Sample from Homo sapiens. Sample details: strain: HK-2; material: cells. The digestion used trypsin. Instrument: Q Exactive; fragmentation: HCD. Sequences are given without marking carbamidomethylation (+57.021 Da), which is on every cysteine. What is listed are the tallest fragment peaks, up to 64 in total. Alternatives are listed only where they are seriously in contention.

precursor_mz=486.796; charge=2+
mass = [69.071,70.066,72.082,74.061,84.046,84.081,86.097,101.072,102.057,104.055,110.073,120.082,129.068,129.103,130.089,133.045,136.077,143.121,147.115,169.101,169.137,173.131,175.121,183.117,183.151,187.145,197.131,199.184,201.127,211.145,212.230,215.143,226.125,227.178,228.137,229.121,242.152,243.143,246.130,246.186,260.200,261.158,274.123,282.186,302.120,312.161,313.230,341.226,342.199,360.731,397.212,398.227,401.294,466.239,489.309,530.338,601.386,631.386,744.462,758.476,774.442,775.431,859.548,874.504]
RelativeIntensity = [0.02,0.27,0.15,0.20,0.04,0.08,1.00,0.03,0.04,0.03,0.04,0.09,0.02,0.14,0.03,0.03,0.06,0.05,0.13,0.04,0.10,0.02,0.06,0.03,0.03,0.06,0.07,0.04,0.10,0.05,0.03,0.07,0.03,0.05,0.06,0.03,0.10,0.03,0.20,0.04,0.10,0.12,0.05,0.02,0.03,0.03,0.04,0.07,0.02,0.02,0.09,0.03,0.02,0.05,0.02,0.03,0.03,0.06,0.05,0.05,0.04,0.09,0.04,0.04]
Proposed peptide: IDILTELR [0.35]; or EVLTEILR [0.25]
Different peptides fit this precursor.
Identified fragments for the first candidate: 74.061: Imm-T; 84.046: Imm-E-H2O; 86.097: Imm-L/I; 102.057: Imm-E; 175.121: y1; 201.127: a2; 229.121: b2; 342.199: b3; 631.386: y5; 744.462: y6